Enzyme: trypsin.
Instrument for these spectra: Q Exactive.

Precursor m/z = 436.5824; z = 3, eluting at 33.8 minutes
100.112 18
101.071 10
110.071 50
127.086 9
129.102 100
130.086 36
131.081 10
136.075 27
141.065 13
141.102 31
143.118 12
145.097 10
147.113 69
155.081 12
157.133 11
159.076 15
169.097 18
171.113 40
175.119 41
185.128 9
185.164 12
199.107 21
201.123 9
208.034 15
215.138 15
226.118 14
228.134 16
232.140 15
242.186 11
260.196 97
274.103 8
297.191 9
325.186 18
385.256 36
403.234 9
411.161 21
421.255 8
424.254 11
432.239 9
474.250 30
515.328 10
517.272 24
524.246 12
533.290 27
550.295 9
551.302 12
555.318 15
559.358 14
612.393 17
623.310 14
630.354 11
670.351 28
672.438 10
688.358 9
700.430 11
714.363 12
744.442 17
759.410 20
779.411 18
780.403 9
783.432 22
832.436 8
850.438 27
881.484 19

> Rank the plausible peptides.
1. TPAGVVLHTGDIK | almost certain

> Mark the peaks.
110.07 Imm-H | 129.10 y1-H2O | 130.09 y1-NH3 | 147.11 y1 | 171.11 a2 | 199.11 b2 | 226.12 int PAG | 228.13 int AGV | 242.19 y2-H2O | 260.20 y2 | 274.10 int TGD | 325.19 int PAGV | 411.16 int HTGD | 424.25 int PAGVV | 432.24 y4 | 533.29 y5 | 555.32 y11²⁺ | 670.35 y6 | 783.43 y7